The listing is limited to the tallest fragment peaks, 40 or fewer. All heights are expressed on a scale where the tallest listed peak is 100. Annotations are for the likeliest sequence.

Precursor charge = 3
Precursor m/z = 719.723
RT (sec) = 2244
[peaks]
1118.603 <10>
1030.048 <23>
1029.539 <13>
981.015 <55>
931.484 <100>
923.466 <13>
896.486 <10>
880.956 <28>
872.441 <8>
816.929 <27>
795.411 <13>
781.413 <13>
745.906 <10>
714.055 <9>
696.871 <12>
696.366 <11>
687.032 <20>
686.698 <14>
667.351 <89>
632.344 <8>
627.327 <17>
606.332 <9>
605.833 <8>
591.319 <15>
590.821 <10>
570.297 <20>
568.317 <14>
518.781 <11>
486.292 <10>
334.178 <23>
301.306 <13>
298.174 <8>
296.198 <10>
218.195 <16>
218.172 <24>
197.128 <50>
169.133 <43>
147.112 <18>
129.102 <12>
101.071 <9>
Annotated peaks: y(5) 570.297; y(6) 667.351; y(6)++ 334.178; y(7) 795.411; y(8) 923.466; y(14)++ 781.413; y(15)++ 816.929; y(16)++ 880.956; y(17)++ 931.484; y(18)++ 981.015; y(19)++ 1029.539; y(19)+++ 686.698; b(2) 197.128; b(3) 296.198; b(11)++ 568.317; b(14)++ 745.906; y(16)-NH3++ 872.441; b(11)-NH3 1118.603; a(2) 169.133; PVT internal 298.174; imm. Q 101.071; y(19)+++ M+1 687.032; y(19)++ M+1 1030.048
Best hit: VPVTQATRGPQVQQPPPSNR
Certainty: 99%
Formula: C92H153N31O29; Calculated mass: 2156.1450 Da; Matched intensity: 74%; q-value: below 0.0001; From protein: Protein transport protein Sec23A (Sec23a, Q01405); Species: Mus musculus; Measured neutral mass: 2156.147 Da; Stretches of unproven order: T7-Q11, P16-R20

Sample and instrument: This one is from Mus musculus. Sample conditions: strain: C57BL/10J; extract: SDS lysate, MED FASP LysC and trypsin digest. Proteolysis was carried out with trypsin. Instrument used: Q Exactive HF. Fragmentation used: HCD.